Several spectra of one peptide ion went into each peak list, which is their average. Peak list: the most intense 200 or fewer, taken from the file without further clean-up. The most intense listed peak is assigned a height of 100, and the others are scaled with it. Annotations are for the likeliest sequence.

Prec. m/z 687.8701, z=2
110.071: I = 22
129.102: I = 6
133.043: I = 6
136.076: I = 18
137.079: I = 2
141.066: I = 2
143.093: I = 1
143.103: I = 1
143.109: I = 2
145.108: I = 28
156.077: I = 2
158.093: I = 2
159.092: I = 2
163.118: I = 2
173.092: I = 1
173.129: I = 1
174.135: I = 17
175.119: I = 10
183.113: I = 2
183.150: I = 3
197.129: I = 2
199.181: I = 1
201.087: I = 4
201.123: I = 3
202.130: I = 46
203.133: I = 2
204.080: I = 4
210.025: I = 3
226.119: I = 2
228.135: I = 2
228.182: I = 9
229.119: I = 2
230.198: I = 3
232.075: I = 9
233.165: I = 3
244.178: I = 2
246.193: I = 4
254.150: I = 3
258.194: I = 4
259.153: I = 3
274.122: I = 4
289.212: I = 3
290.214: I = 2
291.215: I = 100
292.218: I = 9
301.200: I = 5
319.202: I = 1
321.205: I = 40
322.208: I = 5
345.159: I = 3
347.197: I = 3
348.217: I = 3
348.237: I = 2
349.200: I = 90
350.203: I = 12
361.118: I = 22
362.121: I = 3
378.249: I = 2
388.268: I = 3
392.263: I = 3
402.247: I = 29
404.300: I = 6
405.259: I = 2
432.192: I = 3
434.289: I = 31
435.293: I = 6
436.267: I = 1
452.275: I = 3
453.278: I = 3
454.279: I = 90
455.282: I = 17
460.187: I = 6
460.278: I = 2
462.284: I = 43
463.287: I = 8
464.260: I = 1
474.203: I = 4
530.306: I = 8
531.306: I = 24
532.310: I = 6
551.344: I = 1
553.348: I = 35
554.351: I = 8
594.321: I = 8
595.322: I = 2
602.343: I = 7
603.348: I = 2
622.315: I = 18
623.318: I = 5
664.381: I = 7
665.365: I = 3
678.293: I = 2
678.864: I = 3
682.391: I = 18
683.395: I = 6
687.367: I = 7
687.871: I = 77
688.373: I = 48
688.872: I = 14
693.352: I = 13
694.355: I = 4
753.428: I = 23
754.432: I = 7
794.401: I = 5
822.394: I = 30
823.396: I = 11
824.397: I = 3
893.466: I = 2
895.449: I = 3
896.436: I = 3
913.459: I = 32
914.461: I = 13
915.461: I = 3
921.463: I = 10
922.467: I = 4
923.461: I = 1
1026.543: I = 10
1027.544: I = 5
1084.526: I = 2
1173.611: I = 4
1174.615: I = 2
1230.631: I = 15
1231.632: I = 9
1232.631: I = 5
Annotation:
| m/z | ion |
|---|---|
| 291.215 | y1 +K(itraq4) |
| 454.279 | y2 +Y |
| 553.348 | y3 +V |
| 682.391 | y4 +E |
| 753.428 | y5 +A |
| 913.459 | y6 +C(cam) |
| 1026.543 | y7 +I |
| 1173.611 | y8 +F |
| 202.130 | b1 +(itraq4)-G |
| 349.200 | b2 +F |
| 462.284 | b3 +I |
| 622.315 | b4 +C(cam) |
| 693.352 | b5 +A |
| 822.394 | b6 +E |
| 921.463 | b7 +V |
| 1084.526 | b8 +Y |
| 436.267 | y2-H2O |
| 664.381 | y4-H2O |
| 665.365 | y4-NH3 |
| 895.449 | y6-H2O |
| 896.436 | y6-NH3 |
| 174.135 | a1 |
| 321.205 | a2 |
| 434.289 | a3 |
| 594.321 | a4 |
| 794.401 | a6 |
| 893.466 | a7 |
| 678.864 | prec-H2O++ |
| 687.871 | prec++ |
| 173.092 | int(AE-CO) |
| 201.087 | int(AE) |
| 201.123 | int(EV-CO) |
| 204.080 | int(C(cam)A-CO) |
| 229.119 | int(EV) |
| 232.075 | int(C(cam)A) |
| 274.122 | int(IC(cam)) |
| 345.159 | int(IC(cam)A) |
| 361.118 | int(C(cam)AE) |
| 460.187 | int(C(cam)AEV) |
| 474.203 | int(IC(cam)AE) |
| 133.043 | immonium C(cam) |
| 136.076 | immonium Y |
| 145.108 | cleaved tag |
| 137.079 | immonium Y M+1 |
| 203.133 | b1 M+1 |
| 292.218 | y1 M+1 |
| 322.208 | a2 M+1 |
| 350.203 | b2 M+1 |
| 362.121 | int(C(cam)AE) M+1 |
| 435.293 | a3 M+1 |
| 455.282 | y2 M+1 |
| 463.287 | b3 M+1 |
| 554.351 | y3 M+1 |
| 595.322 | a4 M+1 |
| 623.318 | b4 M+1 |
| 683.395 | y4 M+1 |
| 688.373 | prec++ M+1 |
| 688.872 | prec++ M+2 |
| 694.355 | b5 M+1 |
| 754.432 | y5 M+1 |
| 823.396 | b6 M+1 |
| 824.397 | b6 M+2 |
| 914.461 | y6 M+1 |
| 915.461 | y6 M+2 |
| 922.467 | b7 M+1 |
| 923.461 | b7 M+2 |
| 1027.544 | y7 M+1 |
| 1174.615 | y8 M+1 |
Candidate: (itraq4)-GFIC(cam)AEVYK(itraq4) (confidence 0.99)
PTMs: an iTRAQ 4-plex tag on the N-terminus, carbamidomethylation on C4 and an iTRAQ 4-plex tag on K9 | Monoisotopic mass: 1373.7257 Da | Share of listed intensity explained: 80%

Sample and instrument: The material is from Plasmodium falciparum. Fragmentation was carried out by HCD.